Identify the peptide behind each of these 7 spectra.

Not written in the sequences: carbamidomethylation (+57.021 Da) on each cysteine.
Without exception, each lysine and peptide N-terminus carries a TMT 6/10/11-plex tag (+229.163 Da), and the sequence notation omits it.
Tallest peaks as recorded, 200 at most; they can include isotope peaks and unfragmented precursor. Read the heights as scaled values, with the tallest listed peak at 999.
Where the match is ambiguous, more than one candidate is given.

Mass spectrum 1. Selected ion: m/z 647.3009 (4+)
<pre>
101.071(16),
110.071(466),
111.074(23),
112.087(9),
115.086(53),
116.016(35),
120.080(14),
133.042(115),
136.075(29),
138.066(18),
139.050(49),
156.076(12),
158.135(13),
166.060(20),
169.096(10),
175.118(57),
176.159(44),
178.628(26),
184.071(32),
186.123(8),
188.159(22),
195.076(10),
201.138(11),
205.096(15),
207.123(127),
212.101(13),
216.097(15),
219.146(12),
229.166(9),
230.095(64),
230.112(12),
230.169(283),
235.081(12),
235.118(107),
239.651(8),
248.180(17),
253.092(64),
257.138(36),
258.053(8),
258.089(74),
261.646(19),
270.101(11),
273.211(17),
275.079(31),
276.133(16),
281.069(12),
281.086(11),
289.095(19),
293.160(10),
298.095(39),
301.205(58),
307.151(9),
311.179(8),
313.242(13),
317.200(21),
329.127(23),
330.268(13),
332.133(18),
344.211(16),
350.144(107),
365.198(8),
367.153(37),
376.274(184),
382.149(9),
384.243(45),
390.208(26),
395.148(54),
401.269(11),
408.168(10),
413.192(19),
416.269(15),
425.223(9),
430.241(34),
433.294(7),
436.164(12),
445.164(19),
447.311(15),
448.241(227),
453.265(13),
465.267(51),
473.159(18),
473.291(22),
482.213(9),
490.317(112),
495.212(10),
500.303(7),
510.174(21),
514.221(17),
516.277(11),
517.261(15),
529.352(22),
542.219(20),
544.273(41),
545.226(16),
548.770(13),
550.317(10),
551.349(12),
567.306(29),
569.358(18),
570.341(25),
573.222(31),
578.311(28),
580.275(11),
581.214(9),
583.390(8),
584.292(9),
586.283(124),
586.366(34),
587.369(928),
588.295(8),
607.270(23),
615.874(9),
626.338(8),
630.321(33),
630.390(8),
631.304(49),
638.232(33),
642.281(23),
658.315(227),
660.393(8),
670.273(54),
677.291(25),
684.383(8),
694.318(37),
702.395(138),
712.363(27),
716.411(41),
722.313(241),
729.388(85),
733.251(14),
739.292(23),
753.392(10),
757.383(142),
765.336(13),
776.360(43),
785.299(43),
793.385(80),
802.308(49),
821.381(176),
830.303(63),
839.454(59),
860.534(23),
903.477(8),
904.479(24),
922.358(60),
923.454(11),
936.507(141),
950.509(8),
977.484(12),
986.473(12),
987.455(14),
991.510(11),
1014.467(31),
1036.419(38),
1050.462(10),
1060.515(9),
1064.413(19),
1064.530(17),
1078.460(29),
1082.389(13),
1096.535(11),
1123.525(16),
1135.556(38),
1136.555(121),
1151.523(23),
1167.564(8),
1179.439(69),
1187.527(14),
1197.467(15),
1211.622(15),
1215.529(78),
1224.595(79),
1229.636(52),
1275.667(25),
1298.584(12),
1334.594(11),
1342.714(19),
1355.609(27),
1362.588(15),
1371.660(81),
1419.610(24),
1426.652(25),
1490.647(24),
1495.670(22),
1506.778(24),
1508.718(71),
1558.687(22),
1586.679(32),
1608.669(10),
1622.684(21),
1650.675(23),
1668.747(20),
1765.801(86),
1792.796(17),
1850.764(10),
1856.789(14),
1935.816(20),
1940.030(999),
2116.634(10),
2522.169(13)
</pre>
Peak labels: 110.071 (imm(H)) | 111.074 (imm(H) 13C) | 120.080 (imm(F)) | 133.042 (imm(C(cam))) | 205.096 (internal-FG) | 207.123 (internal-PH-CO) | 212.101 (internal-PN) | 230.095 (internal-PC-CO) | 230.169 (whole tag) | 235.118 (internal-PH) | 253.092 (internal-HD) | 258.089 (internal-PC) | 270.101 (internal-CH-CO) | 273.211 (a1) | 275.079 (internal-CN) | 276.133 (internal-FGA) | 289.095 (internal-GAC) | 298.095 (internal-CH) | 301.205 (b1) | 329.127 (internal-ACP) | 350.144 (internal-PHD) | 376.274 (y1) | 384.243 (b2-CH4SO) | 395.148 (internal-PCH) | 413.192 (internal-HFGA) | 436.164 (internal-FGAC) | 445.164 (internal-CHF) | 448.241 (b2) | 473.291 (y2-NH3) | 490.317 (y2) | 510.174 (internal-CPHD) | 542.219 (internal-PCHF) | 544.273 (b3-CH4SO) | 548.770 (y7++) | 569.358 (y3-H2O) | 570.341 (y3-NH3) | 580.275 (a3) | 584.292 (y8++) | 587.369 (y3) | 631.304 (precursor-CH4SO++++) | 658.315 (b4-CH4SO) | 670.273 (internal-PCHFGA) | 684.383 (y4-H2O) | 694.318 (a4) | 702.395 (y4) | 722.313 (b4) | 757.383 (b5-CH4SO) | 793.385 (a5) | 821.381 (b5) | 839.454 (y5) | 936.507 (y6) | 1014.467 (b7-CH4SO) | 1050.462 (a7) | 1078.460 (b7) | 1096.535 (y7) | 1151.523 (b8-CH4SO) | 1167.564 (y8) | 1187.527 (a8) | 1215.529 (b8) | 1224.595 (y9) | 1298.584 (b9-CH4SO) | 1334.594 (a9) | 1355.609 (b10-CH4SO) | 1362.588 (b9) | 1371.660 (y10) | 1419.610 (b10) | 1426.652 (b11-CH4SO) | 1490.647 (b11) | 1508.718 (y11) | 1586.679 (b12-CH4SO) | 1622.684 (a12) | 1650.675 (b12) | 1668.747 (y12) | 1765.801 (y13) | 1935.816 (b15-CH4SO)
Top hit: AM[Oxidation]CNVPCHFGACPHDPNK
Estimated probability: 0.99
Alternatives: none
Backbone bonds with an ion: 16 of 17

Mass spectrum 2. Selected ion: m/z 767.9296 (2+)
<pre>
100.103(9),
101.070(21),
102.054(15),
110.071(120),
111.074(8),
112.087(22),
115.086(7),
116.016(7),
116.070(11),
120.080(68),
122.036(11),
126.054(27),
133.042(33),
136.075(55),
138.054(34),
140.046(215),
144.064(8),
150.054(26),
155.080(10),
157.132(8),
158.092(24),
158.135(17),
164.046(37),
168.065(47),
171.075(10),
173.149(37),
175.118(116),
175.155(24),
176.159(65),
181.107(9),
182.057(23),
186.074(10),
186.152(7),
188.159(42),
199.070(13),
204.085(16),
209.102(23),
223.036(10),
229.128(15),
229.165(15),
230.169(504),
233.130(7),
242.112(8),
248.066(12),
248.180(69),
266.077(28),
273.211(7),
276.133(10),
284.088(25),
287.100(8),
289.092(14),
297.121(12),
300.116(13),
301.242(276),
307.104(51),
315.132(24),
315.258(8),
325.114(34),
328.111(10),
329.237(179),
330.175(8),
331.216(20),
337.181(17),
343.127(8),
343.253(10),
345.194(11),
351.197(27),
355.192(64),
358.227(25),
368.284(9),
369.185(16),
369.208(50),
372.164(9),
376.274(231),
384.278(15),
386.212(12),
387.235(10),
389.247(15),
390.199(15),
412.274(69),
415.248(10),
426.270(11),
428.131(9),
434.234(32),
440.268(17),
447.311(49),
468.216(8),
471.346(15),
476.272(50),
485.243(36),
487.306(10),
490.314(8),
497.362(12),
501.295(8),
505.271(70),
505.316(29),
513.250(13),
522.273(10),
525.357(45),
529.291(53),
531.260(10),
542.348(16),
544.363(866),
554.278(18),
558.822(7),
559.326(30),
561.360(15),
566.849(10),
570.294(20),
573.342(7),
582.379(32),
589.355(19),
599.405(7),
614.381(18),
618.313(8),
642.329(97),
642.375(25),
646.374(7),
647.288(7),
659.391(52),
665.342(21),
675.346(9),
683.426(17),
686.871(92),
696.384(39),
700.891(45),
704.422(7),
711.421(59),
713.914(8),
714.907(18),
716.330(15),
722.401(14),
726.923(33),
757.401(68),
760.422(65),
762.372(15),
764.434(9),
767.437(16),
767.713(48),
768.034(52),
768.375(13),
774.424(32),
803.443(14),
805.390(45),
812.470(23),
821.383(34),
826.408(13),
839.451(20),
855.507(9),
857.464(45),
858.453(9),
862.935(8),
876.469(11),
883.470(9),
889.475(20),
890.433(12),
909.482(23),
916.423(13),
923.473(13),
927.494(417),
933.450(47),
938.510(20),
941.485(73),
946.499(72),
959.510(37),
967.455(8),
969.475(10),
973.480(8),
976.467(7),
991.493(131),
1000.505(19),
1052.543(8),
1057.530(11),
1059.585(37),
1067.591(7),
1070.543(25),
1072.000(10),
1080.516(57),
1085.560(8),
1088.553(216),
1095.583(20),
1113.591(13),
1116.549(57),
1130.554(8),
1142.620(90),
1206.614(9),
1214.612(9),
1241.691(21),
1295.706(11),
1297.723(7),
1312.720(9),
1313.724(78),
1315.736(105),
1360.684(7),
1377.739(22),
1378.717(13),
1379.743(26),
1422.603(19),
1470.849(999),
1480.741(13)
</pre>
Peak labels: 102.054 (imm(E)) | 230.169 (whole tag) | 301.242 (a1) | 329.237 (b1) | 376.274 (y1) | 412.274 (b2-CH4SO) | 447.311 (y2) | 476.272 (b2) | 525.357 (b3-CH4SO) | 544.363 (y3) | 561.360 (a3) | 582.379 (b4-CH4SO) | 589.355 (b3) | 646.374 (b4) | 659.391 (y4) | 711.421 (b5-CH4SO) | 757.401 (b5-H2O) | 812.470 (b6-CH4SO) | 858.453 (b6-H2O) | 876.469 (b6) | 889.475 (y6) | 927.494 (b7-CH4SO) | 946.499 (y7) | 973.480 (b7-H2O) | 991.493 (b7) | 1059.585 (y8) | 1070.543 (b8-H2O) | 1088.553 (b8) | 1095.583 (b9-CH4SO) | 1142.620 (y9-CH4SO) | 1206.614 (y9)
Top hit: VM[Oxidation]LGETDPAK
Estimated probability: 0.99
Alternatives: none
Backbone bonds with an ion: 8 of 9

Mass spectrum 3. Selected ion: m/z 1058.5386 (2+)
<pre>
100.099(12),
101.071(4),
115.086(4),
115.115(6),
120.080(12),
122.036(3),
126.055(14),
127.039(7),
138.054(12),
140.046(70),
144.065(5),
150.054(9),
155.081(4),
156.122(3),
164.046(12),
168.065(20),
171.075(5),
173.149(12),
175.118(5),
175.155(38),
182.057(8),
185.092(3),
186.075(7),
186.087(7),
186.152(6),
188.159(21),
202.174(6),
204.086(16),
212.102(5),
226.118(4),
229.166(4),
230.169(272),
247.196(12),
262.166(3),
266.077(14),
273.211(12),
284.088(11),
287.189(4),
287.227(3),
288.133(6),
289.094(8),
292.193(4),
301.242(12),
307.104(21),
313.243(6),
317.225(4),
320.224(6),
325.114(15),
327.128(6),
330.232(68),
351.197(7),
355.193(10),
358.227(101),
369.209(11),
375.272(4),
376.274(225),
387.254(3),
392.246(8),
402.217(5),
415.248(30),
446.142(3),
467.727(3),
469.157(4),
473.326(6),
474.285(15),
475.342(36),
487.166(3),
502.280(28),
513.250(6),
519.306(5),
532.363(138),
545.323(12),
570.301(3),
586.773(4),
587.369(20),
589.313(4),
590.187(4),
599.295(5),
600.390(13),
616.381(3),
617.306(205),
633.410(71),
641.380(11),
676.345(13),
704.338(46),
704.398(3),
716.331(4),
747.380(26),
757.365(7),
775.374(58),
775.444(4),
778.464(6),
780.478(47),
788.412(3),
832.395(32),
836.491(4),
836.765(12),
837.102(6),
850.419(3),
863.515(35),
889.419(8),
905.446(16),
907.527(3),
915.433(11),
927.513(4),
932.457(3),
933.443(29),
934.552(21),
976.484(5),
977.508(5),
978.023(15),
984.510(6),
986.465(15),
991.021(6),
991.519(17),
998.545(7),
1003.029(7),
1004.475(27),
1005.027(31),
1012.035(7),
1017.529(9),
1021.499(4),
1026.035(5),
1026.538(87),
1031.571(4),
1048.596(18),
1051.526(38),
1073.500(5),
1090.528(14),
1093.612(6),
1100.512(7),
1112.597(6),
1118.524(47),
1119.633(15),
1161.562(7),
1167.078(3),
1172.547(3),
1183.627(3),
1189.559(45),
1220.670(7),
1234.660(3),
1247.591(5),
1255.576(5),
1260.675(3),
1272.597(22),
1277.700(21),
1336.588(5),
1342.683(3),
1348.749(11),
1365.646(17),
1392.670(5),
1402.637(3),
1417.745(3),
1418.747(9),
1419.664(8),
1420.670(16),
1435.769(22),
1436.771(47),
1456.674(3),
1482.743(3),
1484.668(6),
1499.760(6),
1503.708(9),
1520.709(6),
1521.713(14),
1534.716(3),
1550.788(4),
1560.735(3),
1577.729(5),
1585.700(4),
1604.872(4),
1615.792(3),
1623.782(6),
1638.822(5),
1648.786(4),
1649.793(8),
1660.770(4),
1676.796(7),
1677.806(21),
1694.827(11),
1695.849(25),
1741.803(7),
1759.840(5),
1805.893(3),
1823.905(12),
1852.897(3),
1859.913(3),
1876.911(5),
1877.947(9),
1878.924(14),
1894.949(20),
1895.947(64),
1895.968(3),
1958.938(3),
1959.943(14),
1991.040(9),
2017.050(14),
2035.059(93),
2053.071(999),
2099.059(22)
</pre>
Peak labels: 101.071 (imm(Q)) | 120.080 (imm(F)) | 230.169 (whole tag) | 330.232 (a1) | 358.227 (b1) | 376.274 (y1) | 387.254 (a2) | 415.248 (b2) | 474.285 (a3) | 475.342 (y2) | 502.280 (b3) | 532.363 (y3) | 589.313 (a4) | 599.295 (b4-H2O) | 616.381 (y4-NH3) | 617.306 (b4) | 633.410 (y4) | 676.345 (a5) | 704.338 (b5) | 747.380 (a6) | 757.365 (b6-H2O) | 775.374 (b6) | 780.478 (y5) | 832.395 (b7) | 863.515 (y6-CH4SO) | 905.446 (a8) | 915.433 (b8-H2O) | 927.513 (y6) | 933.443 (b8) | 934.552 (y7-CH4SO) | 976.484 (a9) | 986.465 (b9-H2O) | 998.545 (y7) | 1004.475 (b9) | 1026.538 (precursor-CH4SO++) | 1048.596 (y8-CH4SO) | 1090.528 (a10) | 1100.512 (b10-H2O) | 1112.597 (y8) | 1118.524 (b10) | 1119.633 (y9-CH4SO) | 1161.562 (a11) | 1183.627 (y9) | 1189.559 (b11) | 1220.670 (y10-CH4SO) | 1272.597 (b12-CH4SO) | 1277.700 (y11-CH4SO) | 1336.588 (b12) | 1419.664 (b13-CH4SO) | 1435.769 (y13-CH4SO) | 1482.743 (y13-NH3) | 1499.760 (y13) | 1520.709 (b14-CH4SO) | 1550.788 (y14-CH4SO) | 1577.729 (b15-CH4SO) | 1676.796 (b16-CH4SO) | 1741.803 (y16-NH3)
Top hit: QGSDSAGTANAM[Oxidation]FTGVK
Estimated probability: 0.99
Alternatives: none
Backbone bonds with an ion: 16 of 16

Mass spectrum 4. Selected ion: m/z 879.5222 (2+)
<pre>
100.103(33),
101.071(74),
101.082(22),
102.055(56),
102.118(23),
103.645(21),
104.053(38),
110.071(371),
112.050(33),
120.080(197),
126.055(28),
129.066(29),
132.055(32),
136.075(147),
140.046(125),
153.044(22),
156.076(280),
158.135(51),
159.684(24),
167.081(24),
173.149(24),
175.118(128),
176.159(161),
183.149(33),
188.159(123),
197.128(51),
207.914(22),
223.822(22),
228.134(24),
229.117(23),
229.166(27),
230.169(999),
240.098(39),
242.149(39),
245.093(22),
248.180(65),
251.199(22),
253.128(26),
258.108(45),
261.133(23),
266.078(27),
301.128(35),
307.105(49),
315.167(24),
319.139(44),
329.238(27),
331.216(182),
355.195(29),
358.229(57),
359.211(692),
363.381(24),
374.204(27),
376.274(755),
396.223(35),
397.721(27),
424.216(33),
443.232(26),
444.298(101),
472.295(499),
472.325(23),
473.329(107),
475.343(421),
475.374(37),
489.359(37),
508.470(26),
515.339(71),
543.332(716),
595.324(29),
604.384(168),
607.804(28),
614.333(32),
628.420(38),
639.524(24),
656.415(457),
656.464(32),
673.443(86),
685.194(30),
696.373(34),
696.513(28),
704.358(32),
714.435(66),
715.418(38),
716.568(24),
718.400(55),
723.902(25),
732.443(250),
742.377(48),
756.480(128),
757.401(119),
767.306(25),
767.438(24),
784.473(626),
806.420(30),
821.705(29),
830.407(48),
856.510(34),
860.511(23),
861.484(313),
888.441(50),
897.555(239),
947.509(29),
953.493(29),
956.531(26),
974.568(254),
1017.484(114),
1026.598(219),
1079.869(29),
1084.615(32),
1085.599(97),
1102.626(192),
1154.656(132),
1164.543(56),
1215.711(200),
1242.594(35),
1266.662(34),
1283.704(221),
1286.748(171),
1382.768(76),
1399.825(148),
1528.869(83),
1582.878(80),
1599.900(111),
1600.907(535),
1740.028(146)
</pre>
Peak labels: 101.071 (imm(Q)) | 102.055 (imm(E)) | 229.117 (internal-EV) | 230.169 (whole tag) | 240.098 (internal-EQ-H2O) | 242.149 (internal-LQ) | 258.108 (internal-EQ) | 331.216 (a1) | 359.211 (b1) | 376.274 (y1) | 444.298 (a2) | 472.295 (b2) | 475.343 (y2) | 515.339 (a3) | 543.332 (b3) | 604.384 (y3) | 628.420 (a4) | 656.415 (b4) | 714.435 (y4-H2O) | 715.418 (y4-NH3) | 732.443 (y4) | 756.480 (a5) | 784.473 (b5) | 861.484 (y5) | 897.555 (b6) | 974.568 (y6) | 1026.598 (b7) | 1084.615 (y7-H2O) | 1085.599 (y7-NH3) | 1102.626 (y7) | 1154.656 (b8) | 1215.711 (y8) | 1266.662 (b9-NH3) | 1283.704 (b9) | 1286.748 (y9) | 1382.768 (b10) | 1399.825 (y10)
Top hit: ELALQIEQEVK
Estimated probability: 0.99
Alternatives: none
Backbone bonds with an ion: 10 of 10

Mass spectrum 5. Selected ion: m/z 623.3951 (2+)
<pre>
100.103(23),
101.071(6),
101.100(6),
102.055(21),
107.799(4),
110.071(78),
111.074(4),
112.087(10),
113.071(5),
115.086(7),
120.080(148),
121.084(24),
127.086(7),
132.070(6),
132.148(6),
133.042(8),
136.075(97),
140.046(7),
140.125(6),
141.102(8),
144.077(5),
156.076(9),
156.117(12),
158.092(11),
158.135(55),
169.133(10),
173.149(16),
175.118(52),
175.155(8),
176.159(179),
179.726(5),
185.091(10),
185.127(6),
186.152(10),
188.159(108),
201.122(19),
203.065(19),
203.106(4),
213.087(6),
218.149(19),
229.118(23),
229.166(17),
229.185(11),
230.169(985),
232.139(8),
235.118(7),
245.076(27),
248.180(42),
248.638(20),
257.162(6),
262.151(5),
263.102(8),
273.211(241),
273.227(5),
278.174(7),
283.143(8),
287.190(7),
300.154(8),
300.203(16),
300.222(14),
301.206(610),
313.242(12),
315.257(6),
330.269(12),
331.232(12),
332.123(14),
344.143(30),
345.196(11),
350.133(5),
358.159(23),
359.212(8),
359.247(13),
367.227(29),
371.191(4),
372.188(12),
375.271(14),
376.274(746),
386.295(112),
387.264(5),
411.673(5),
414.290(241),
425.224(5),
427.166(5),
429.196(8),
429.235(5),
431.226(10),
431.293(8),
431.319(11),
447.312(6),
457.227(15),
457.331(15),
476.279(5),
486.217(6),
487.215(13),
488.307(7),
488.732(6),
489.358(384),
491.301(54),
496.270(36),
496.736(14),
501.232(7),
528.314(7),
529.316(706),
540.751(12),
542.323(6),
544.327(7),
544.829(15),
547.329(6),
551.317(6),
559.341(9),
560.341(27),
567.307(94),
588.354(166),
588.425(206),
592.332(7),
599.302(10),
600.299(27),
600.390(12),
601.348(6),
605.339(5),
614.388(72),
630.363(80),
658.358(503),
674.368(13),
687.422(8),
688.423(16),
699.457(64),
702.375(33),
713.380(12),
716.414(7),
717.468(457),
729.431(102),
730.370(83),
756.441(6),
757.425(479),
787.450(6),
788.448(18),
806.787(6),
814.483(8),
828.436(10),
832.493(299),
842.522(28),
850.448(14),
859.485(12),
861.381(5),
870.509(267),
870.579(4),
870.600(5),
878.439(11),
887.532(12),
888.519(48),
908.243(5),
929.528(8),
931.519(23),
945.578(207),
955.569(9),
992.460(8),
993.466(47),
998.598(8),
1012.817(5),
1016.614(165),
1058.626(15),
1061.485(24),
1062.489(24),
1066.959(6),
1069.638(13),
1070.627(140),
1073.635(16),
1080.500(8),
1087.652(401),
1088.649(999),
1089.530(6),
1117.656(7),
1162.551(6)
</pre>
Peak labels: 102.055 (imm(E)) | 201.122 (internal-ID-CO) | 229.118 (internal-ID) | 230.169 (whole tag) | 245.076 (internal-DE) | 273.211 (a1) | 301.206 (b1) | 344.143 (internal-DEV) | 358.159 (internal-IDE) | 359.247 (y1-NH3) | 376.274 (y1) | 386.295 (a2) | 414.290 (b2) | 457.227 (internal-IDEV) | 489.358 (y2) | 529.316 (b3) | 588.425 (y3) | 614.388 (precursor-H2O++) | 630.363 (a4) | 658.358 (b4) | 699.457 (y4-H2O) | 717.468 (y4) | 729.431 (a5) | 757.425 (b5) | 814.483 (y5-H2O) | 832.493 (y5) | 870.509 (b6) | 945.578 (y6)
Top hit: AIDEVIK
Estimated probability: 0.98
Alternatives: none
Backbone bonds with an ion: 6 of 6

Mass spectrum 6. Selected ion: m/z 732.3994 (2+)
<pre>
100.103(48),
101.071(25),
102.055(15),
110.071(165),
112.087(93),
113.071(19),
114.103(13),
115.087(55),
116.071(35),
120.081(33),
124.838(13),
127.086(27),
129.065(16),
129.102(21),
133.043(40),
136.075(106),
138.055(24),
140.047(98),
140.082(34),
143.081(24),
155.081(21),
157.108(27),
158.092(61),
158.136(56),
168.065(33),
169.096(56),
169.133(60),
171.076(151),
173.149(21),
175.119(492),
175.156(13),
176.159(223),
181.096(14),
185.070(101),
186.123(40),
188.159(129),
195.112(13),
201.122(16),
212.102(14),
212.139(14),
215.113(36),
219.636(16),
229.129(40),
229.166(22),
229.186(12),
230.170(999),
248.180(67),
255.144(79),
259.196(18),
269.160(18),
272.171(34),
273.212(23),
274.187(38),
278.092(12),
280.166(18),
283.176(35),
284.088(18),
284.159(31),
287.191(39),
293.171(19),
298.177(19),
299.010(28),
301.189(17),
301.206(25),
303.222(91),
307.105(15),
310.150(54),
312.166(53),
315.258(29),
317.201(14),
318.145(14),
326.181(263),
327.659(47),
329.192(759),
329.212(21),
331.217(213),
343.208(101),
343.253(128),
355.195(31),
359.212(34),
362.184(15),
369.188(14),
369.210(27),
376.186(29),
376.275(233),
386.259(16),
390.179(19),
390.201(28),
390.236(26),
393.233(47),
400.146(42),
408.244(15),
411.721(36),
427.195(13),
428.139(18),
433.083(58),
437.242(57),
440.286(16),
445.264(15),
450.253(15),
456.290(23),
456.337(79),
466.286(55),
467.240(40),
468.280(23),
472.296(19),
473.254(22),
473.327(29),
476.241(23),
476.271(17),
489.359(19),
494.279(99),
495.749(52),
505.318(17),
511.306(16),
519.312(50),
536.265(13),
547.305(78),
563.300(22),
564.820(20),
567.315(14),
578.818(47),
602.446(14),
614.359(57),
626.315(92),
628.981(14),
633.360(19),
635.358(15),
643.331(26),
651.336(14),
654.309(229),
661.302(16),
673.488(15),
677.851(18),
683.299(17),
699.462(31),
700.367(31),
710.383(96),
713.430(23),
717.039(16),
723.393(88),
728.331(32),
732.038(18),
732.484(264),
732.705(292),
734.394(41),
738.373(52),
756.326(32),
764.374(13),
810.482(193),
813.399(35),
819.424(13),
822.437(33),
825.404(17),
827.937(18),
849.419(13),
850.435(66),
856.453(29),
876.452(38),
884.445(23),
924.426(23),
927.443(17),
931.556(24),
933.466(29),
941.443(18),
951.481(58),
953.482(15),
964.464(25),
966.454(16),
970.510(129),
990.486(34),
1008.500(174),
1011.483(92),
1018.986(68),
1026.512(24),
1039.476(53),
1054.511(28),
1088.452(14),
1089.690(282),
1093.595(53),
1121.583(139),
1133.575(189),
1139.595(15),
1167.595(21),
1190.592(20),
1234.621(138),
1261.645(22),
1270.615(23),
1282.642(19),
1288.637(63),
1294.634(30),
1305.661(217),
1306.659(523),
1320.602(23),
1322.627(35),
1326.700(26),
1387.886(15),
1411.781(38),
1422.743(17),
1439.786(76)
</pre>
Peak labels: 112.087 (imm(R-NH3)) | 133.043 (imm(C(cam))) | 136.075 (imm(Y)) | 157.108 (y1-H2O) | 158.092 (y1-NH3) | 175.119 (y1) | 229.129 (y2-NH3) | 230.170 (whole tag) | 280.166 (internal-PVT-H2O) | 298.177 (internal-PVT) | 303.222 (a1) | 326.181 (y3-NH3) | 331.217 (b1) | 343.208 (y3) | 355.195 (internal-PVTG) | 369.210 (internal-TGLP) | 456.290 (y4) | 466.286 (a2) | 468.280 (internal-PVTGL) | 476.271 (b2-H2O) | 494.279 (b2) | 614.359 (y6) | 626.315 (a3) | 654.309 (b3) | 713.430 (y7) | 723.393 (precursor-H2O++) | 810.482 (y8) | 822.437 (a5) | 850.435 (b5) | 933.466 (b6-H2O) | 951.481 (b6) | 953.482 (y9-NH3) | 970.510 (y9) | 990.486 (b7-H2O) | 1008.500 (b7) | 1093.595 (a8) | 1121.583 (b8) | 1133.575 (y10)
Top hit: TYCPVTGLPAR
Estimated probability: 0.99
Alternatives: none
Backbone bonds with an ion: 9 of 10

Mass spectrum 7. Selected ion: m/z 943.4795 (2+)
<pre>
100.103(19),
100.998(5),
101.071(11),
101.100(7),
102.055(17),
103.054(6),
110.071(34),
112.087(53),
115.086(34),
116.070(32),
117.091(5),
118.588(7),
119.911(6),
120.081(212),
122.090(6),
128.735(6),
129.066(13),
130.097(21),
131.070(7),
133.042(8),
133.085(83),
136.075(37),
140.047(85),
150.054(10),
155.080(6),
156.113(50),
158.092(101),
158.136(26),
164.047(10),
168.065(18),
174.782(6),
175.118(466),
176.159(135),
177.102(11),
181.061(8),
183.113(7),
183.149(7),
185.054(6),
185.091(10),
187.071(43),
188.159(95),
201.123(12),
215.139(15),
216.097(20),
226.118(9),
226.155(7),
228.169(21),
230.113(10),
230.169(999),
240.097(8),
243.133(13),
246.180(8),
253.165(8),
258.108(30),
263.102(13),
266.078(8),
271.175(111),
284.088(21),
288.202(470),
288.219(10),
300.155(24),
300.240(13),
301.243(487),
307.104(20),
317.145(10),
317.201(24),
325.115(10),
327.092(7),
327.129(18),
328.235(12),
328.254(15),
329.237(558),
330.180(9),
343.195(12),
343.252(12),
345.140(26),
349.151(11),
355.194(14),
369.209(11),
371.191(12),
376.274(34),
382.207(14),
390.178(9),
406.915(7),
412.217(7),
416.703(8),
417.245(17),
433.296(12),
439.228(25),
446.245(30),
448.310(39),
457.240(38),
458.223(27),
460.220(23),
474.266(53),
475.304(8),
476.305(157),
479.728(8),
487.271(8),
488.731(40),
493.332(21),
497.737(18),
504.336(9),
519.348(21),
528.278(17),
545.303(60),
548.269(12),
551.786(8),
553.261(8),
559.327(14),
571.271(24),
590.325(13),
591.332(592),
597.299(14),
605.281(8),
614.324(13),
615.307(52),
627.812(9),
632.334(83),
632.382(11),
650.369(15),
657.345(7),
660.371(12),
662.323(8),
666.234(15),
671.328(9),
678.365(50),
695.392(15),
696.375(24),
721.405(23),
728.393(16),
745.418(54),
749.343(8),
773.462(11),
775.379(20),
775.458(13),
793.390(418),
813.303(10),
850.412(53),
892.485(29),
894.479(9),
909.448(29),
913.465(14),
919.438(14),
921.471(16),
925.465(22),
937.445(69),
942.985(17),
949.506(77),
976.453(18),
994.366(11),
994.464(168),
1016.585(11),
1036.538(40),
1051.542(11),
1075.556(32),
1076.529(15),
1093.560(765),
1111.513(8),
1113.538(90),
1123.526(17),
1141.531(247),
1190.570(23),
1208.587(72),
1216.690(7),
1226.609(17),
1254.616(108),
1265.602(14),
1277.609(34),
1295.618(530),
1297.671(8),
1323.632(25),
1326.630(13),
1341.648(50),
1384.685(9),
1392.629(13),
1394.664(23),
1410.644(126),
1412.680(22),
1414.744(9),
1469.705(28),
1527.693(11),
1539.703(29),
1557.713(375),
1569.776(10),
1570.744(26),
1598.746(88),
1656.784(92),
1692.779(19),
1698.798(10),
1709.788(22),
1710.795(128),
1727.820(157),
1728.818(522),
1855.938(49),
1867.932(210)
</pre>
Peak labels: 101.071 (internal-AG-CO) | 102.055 (imm(E)) | 112.087 (imm(R-NH3)) | 120.081 (imm(F)) | 129.066 (internal-AG) | 158.092 (y1-NH3) | 175.118 (y1) | 183.113 (internal-IS-H2O) | 187.071 (internal-GE) | 201.123 (internal-IS) | 215.139 (internal-EL-CO) | 216.097 (internal-SAG) | 230.169 (whole tag) | 240.097 (internal-AGE-H2O) | 243.133 (internal-EL) | 258.108 (internal-AGE) | 263.102 (internal-FD) | 271.175 (y2-NH3) | 288.202 (y2) | 300.155 (internal-GEL) | 301.243 (a1) | 329.237 (b1) | 345.140 (internal-SAGE) | 349.151 (internal-GSGF) | 371.191 (internal-AGEL) | 417.245 (y3) | 448.310 (a2) | 457.240 (y4-NH3) | 474.266 (y4) | 476.305 (b2) | 528.278 (y5-NH3) | 545.303 (y5) | 591.332 (b3) | 614.324 (y6-H2O) | 615.307 (y6-NH3) | 632.334 (y6) | 650.369 (a4) | 678.365 (b4) | 728.393 (y7-NH3) | 745.418 (y7) | 775.379 (b5-H2O) | 793.390 (b5) | 850.412 (b6) | 892.485 (y8) | 909.448 (a7) | 919.438 (b7-H2O) | 937.445 (b7) | 949.506 (y9) | 976.453 (b8-H2O) | 994.464 (b8) | 1036.538 (y10) | 1075.556 (y11-H2O) | 1076.529 (y11-NH3) | 1093.560 (y11) | 1113.538 (a9) | 1123.526 (b9-H2O) | 1141.531 (b9) | 1190.570 (y12-H2O) | 1208.587 (y12) | 1254.616 (b10) | 1277.609 (y13-H2O) | 1295.618 (y13) | 1323.632 (b11-H2O) | 1341.648 (b11) | 1384.685 (a12) | 1392.629 (y14-H2O) | 1394.664 (b12-H2O) | 1410.644 (y14) | 1412.680 (b12) | 1469.705 (b13) | 1539.703 (y15-H2O) | 1557.713 (y15) | 1570.744 (a14) | 1598.746 (b14)
Top hit: VFDSDGSGFISAGELR
Estimated probability: 0.99
Alternatives: none
Backbone bonds with an ion: 15 of 15

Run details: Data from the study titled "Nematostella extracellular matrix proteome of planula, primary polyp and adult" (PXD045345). Organism(s): Nematostella vectensis. The sample was digested using trypsin. Analysis was carried out on Q Exactive.